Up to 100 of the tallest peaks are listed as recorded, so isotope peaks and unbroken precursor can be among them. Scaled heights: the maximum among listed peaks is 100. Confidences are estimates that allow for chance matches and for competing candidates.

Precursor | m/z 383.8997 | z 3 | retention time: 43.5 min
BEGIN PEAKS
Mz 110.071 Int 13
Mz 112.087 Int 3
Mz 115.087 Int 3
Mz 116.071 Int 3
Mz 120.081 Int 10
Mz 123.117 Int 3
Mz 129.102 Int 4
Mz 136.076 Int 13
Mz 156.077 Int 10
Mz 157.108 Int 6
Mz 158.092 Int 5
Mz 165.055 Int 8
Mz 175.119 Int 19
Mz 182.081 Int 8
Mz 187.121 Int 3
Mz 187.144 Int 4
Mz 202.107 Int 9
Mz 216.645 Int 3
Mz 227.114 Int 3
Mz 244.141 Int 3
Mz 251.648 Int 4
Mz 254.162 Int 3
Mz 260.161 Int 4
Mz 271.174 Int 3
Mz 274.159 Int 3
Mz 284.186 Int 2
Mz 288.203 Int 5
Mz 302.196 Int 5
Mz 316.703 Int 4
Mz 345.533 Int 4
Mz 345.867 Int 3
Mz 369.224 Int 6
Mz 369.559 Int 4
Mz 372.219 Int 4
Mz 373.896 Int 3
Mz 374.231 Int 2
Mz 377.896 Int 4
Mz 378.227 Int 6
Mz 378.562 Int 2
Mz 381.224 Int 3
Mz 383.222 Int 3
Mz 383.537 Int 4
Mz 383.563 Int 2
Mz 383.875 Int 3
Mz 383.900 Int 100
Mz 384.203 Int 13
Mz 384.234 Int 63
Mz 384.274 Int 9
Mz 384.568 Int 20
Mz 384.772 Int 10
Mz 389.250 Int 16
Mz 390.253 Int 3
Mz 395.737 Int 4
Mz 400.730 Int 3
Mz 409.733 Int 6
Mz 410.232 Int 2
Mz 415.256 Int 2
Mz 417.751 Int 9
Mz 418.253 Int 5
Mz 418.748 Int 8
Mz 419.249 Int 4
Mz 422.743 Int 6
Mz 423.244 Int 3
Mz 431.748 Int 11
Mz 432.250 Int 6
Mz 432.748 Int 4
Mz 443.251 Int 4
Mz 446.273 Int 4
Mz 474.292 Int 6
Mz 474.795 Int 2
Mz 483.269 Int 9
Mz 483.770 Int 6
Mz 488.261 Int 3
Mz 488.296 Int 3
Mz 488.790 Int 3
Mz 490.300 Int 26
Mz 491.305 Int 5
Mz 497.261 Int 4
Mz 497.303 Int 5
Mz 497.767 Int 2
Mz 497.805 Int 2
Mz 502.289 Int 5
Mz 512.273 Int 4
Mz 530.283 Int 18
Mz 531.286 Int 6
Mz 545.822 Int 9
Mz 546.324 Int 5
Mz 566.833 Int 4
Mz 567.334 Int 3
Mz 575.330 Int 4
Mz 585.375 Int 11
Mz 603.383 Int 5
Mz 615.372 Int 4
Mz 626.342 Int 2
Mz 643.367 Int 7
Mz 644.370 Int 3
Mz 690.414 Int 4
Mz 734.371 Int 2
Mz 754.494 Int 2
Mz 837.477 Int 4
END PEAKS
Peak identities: y1 +R = 175.119; y2 +L = 288.203; y3 +T = 389.250; y4 +T = 490.300; y5 +L = 603.383; y5²⁺ = 302.196; y6 +S = 690.414; y7 +F = 837.477; b2²⁺ +RR = 157.108; b4²⁺ +FS = 274.159; b6²⁺ +LT = 381.224; b7²⁺ +T = 431.748; y1-NH3 = 158.092; y2-NH3 = 271.174; y5-H2O = 585.375; b3-NH3 = 443.251; b4-NH3 = 530.283; b5-NH3 = 643.367; b7-H2O²⁺ = 422.743; parent-H2O³⁺ = 377.896; parent-NH3³⁺ = 378.227; parent³⁺ = 383.900; imm R-NH3 = 112.087; imm F = 120.081; parent-NH3³⁺ iso1 = 378.562; parent³⁺ iso1 = 384.234; parent³⁺ iso2 = 384.568; y3 iso1 = 390.253; b7-H2O²⁺ iso1 = 423.244; b7²⁺ iso1 = 432.250; b7²⁺ iso2 = 432.748; y4 iso1 = 491.305; b4-NH3 iso1 = 531.286; b5-NH3 iso1 = 644.370
Matches: {"RRFSLTTLR": 0.99}
Elemental formula: C50H88N18O13; Theoretical neutral mass: 1148.6778 Da; Precursor error: -0.5 ppm; Share of listed intensity explained: 56%; Cleavages seen: 7 of 8; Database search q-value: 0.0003; Precursor neutral mass: 1148.677 Da; Residues the ladder does not order: none

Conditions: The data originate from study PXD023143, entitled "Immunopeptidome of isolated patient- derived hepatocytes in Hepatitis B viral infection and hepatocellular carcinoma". This sample is of Homo sapiens origin. Which protease was used? None; the peptides were measured undigested. Fragment spectra were generated by HCD and measured on Orbitrap Fusion Lumos.